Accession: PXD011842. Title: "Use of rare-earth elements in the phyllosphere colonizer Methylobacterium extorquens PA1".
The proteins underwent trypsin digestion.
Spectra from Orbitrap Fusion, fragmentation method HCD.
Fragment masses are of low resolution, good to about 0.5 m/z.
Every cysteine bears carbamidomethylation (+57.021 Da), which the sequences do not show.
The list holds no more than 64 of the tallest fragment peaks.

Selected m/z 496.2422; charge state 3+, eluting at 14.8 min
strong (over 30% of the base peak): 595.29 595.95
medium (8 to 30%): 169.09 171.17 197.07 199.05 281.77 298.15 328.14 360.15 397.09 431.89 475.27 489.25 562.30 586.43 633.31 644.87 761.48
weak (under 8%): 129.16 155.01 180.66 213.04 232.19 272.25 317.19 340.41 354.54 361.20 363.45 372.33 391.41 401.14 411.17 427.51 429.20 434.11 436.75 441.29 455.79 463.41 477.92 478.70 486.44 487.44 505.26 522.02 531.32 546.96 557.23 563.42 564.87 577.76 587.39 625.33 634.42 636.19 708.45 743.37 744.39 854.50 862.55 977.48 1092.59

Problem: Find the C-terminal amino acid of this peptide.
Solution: K, lysine.

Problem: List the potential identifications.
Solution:
1. TPVPDDTQASDGRK - 0.99

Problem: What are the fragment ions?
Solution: 360.15 -> y3; 180.66 -> y3++; 475.27 -> y4; 562.30 -> y5; 281.77 -> y5++; 633.31 -> y6; 317.19 -> y6++; 761.48 -> y7; 862.55 -> y8; 431.89 -> y8++; 977.48 -> y9; 489.25 -> y9++; 1092.59 -> y10; 546.96 -> y10++; 595.29 -> y11++; 644.87 -> y12++; 199.05 -> b2; 298.15 -> b3; 625.33 -> b6; 854.50 -> b8; 743.37 -> y7-H2O; 744.39 -> y7-NH3; 586.43 -> y11-H2O++; 171.17 -> a2; 361.20 -> y3 13C; 563.42 -> y5 13C; 634.42 -> y6 13C

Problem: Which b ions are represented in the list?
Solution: b2, b3, b6 and b8.

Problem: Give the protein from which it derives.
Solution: Methanol oxidation system protein MoxJ (moxJ, A0AAX3WCM5), residues 238 to 251 (shared; other genes: 2).

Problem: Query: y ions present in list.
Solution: y3, y4, y5, y6, y7, y8, y9, y10, y11 and y12.

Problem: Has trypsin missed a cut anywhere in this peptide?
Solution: 1, C-terminal to R13.